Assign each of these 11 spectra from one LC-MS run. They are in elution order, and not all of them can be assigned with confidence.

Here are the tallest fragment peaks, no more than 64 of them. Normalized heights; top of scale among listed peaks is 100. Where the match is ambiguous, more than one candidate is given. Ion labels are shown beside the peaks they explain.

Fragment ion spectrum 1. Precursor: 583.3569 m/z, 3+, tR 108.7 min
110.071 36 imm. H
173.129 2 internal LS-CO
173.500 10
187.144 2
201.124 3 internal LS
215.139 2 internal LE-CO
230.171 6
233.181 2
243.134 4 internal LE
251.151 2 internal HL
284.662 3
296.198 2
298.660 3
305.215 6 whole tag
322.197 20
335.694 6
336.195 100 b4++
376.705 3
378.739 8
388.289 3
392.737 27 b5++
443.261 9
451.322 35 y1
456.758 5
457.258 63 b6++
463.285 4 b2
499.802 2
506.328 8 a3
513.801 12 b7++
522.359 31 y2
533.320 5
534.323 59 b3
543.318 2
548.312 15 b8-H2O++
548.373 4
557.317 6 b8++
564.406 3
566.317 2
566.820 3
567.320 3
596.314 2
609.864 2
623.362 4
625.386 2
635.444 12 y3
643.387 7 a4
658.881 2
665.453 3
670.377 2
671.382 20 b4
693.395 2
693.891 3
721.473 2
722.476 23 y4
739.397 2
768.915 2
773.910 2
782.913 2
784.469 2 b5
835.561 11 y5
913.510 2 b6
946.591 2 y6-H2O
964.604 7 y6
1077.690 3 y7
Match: [TMTpro]-TGAHLELSLAK[TMTpro] - 99%
Precursor mass error: -0.0 ppm | Share of listed intensity explained: 78% | Measured neutral mass: 1747.049 Da

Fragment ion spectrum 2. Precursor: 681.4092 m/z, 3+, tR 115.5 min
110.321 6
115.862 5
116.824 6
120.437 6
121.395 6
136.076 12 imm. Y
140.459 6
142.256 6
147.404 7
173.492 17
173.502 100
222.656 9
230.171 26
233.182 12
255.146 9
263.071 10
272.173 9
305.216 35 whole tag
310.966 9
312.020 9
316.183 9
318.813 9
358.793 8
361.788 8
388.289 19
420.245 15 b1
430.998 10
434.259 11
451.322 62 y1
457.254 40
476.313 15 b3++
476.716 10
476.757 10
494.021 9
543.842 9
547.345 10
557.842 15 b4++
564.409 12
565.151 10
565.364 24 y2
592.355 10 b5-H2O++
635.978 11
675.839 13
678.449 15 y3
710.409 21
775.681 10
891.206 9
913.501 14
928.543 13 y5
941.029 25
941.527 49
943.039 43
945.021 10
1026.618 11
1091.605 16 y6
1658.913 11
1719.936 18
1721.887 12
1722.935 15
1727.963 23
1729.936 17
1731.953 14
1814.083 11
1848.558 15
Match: [TMTpro]-DK[TMTpro]VYSYLNK[TMTpro] - 99%
Precursor mass error: +1.4 ppm | Share of listed intensity explained: 23% | Measured neutral mass: 2041.206 Da

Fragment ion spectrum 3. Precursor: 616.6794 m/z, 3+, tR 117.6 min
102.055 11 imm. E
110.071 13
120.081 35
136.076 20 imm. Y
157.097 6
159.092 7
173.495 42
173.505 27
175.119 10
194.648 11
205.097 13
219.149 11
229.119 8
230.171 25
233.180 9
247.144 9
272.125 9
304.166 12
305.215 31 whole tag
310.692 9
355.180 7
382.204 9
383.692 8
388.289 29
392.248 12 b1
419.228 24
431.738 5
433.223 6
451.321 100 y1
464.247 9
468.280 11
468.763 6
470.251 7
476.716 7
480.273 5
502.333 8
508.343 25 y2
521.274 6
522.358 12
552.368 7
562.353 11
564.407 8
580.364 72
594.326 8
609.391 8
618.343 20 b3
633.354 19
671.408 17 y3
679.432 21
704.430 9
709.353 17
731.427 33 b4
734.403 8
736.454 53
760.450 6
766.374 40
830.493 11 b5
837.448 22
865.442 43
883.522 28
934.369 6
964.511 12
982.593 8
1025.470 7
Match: [TMTpro]-SPELVEAM[Oxidation]YGK[TMTpro] - 90%
Precursor mass error: +9.1 ppm | Share of listed intensity explained: 25% | Measured neutral mass: 1847.016 Da

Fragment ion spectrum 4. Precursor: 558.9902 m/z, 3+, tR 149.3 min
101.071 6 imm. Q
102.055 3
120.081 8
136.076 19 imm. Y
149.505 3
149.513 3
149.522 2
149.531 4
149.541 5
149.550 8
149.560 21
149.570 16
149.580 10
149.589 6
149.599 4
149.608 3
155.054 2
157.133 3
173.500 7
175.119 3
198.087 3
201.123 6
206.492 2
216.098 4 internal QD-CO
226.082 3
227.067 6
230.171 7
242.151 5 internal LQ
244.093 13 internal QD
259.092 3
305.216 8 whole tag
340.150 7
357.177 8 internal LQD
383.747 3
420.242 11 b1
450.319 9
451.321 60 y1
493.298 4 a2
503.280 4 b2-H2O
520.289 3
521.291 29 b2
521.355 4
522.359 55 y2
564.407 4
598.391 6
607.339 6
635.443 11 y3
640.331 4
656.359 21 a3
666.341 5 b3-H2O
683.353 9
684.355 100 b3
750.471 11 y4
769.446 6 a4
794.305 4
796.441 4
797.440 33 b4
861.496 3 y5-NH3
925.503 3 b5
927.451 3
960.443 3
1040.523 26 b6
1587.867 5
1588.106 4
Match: [TMTpro]-DTYLQDLAK[TMTpro] - 99%
Precursor mass error: +0.1 ppm | Share of listed intensity explained: 67% | Measured neutral mass: 1673.949 Da

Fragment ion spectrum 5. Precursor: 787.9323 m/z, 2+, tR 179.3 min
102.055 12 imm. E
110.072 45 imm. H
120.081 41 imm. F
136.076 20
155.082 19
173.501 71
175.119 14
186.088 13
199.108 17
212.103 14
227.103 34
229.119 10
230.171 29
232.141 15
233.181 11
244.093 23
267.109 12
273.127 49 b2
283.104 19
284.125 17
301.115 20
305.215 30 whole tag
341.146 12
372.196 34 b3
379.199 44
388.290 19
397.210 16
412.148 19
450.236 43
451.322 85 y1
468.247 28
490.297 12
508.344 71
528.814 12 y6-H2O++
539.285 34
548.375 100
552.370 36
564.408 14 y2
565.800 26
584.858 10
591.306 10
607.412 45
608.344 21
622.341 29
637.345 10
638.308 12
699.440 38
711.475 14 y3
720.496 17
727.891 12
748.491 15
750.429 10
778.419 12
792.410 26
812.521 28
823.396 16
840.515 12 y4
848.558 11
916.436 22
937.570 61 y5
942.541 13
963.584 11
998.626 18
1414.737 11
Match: [Acetyl]-MVVEHPEFLK[TMTpro] - 99%
Precursor mass error: +0.1 ppm | Share of listed intensity explained: 25% | Measured neutral mass: 1573.850 Da

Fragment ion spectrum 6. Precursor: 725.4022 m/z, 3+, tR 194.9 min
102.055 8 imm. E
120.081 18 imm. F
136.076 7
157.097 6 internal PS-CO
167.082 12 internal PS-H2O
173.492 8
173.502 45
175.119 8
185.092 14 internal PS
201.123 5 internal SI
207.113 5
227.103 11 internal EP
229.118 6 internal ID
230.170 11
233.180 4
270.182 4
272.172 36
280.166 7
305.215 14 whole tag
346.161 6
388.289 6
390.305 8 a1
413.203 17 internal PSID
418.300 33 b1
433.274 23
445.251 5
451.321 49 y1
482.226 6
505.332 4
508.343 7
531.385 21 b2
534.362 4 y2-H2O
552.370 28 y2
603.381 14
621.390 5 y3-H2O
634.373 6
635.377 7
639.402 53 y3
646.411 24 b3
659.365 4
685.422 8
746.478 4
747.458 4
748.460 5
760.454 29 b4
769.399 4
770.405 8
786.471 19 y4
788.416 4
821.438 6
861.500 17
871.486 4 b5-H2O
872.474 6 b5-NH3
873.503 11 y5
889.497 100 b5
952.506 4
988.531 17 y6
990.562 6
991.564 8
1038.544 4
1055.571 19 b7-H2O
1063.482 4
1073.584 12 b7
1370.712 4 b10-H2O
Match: [TMTpro]-IIDNEPSIDSFSTK[TMTpro] - 99%
Precursor mass error: +3.9 ppm | Share of listed intensity explained: 64% | Measured neutral mass: 2173.185 Da
Probable second peptide in the scan: [TMTpro]-LTDINQLPET, 2+, precursor 724.40. Ions: y3 346.16, b3 634.37, b4 747.46, b5 861.50

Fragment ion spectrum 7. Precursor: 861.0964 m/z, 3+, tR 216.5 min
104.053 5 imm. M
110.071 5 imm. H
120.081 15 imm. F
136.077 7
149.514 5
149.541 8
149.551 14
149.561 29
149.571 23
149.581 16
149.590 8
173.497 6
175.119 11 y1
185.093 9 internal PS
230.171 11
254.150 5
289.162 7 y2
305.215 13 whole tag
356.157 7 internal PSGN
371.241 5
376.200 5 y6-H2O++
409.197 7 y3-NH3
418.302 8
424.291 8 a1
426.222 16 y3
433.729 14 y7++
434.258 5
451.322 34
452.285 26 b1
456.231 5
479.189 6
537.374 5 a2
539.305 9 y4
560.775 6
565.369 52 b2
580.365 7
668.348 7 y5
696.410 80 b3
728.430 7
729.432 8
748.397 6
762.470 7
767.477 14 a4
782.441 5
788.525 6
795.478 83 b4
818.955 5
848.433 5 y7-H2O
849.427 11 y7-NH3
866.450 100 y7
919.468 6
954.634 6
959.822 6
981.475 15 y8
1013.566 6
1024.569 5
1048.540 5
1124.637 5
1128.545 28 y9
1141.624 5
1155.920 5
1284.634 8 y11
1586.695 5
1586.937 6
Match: [TMTpro]-FIMVPSGNM[Oxidation]GVFDPTEIHNR - 99%
Precursor mass error: -4.5 ppm | Share of listed intensity explained: 64% | Measured neutral mass: 2580.267 Da

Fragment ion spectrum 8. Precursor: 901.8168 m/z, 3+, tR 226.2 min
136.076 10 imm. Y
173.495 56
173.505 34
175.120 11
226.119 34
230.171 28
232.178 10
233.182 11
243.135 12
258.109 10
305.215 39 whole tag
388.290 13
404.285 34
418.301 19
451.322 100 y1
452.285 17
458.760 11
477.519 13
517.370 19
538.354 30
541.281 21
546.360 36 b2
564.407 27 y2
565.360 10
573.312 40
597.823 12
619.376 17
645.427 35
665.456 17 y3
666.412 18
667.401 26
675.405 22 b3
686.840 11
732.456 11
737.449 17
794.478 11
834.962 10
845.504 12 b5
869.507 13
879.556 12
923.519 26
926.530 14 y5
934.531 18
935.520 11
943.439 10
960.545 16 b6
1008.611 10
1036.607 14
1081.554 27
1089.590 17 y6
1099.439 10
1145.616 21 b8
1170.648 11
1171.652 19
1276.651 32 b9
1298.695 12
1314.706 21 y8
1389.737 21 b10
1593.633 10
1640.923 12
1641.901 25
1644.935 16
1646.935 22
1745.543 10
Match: [TMTpro]-QIEGLDQGMLPQYC[Carbamidomethyl]TTIK[TMTpro] - 95%
Precursor mass error: +0.6 ppm | Share of listed intensity explained: 31% | Measured neutral mass: 2702.429 Da

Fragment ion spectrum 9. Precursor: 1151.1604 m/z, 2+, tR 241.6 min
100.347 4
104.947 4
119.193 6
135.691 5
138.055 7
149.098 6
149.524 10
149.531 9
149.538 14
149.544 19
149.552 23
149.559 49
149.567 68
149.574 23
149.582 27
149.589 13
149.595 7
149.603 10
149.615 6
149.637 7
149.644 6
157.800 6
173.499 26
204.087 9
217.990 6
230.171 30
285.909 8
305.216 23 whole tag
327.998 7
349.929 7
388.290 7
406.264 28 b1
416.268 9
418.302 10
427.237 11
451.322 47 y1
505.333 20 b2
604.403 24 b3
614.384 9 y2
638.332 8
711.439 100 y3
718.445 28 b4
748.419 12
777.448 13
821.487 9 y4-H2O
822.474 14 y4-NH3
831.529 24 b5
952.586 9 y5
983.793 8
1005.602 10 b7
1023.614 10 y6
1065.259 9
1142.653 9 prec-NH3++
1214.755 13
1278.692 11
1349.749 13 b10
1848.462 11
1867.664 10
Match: [TMTpro]-TVVNISSLC[Carbamidomethyl]ALQPYK[TMTpro] - 99%
Precursor mass error: +0.1 ppm | Share of listed intensity explained: 40% | Measured neutral mass: 2300.306 Da

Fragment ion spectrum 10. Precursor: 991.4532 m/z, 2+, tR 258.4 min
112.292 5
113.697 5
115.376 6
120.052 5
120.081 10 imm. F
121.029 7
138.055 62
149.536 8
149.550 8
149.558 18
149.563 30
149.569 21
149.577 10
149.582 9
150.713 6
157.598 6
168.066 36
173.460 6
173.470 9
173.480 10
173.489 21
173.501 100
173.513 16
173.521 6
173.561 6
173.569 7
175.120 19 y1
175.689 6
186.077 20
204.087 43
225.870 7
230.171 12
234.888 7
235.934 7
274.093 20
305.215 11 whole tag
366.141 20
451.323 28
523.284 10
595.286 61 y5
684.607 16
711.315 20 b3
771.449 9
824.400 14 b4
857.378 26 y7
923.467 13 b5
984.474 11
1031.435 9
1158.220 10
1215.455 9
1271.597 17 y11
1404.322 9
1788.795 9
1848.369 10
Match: [TMTpro]-MC[Carbamidomethyl]DLVSDFDGFSER - 90%
Precursor mass error: +1.8 ppm | Share of listed intensity explained: 22% | Measured neutral mass: 1980.892 Da

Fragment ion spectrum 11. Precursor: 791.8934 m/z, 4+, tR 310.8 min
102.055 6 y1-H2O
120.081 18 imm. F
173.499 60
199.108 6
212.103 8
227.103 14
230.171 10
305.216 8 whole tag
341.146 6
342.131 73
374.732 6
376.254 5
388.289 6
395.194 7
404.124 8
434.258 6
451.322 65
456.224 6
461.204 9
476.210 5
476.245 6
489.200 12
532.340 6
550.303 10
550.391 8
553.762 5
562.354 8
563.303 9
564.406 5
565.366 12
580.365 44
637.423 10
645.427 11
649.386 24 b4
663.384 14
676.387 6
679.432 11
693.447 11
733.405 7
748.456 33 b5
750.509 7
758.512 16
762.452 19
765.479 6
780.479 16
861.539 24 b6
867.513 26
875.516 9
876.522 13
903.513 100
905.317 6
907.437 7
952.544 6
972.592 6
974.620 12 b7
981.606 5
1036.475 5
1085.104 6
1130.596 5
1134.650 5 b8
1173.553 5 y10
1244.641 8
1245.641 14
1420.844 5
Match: [TMTpro]-GTSVVLIC[Carbamidomethyl]PQDGM[Oxidation]EAIPNPFVQQQDT - 60%
Measured neutral mass: 3163.544 Da
Probable second peptide in the scan: [TMTpro]-EELGGLPEDFLSSLEK[TMTpro], 3+, precursor 791.10. Ions: y1 451.32, b2 563.30, y2 580.37, b3 676.39, y3 693.45, b4 733.41, y4 780.48, y5 867.51, b6 903.51, b9 1244.64

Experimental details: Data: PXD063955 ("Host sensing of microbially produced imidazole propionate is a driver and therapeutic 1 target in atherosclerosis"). Source species: Mus musculus. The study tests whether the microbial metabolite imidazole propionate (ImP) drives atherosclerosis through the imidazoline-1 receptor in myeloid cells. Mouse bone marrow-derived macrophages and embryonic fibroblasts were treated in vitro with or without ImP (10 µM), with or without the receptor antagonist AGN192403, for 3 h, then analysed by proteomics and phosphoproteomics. Cells lysed in 2% SDS/TCEP buffer with protease and phosphatase inhibitors, boiled, clarified; protein digested and analysed by LC-MS/MS on an Orbitrap Fusion, likely isobaric-labelled multiplexes with peptide fractions. Enzyme: trypsin. Tandem mass spectra were obtained on Orbitrap Fusion by means of HCD fragmentation.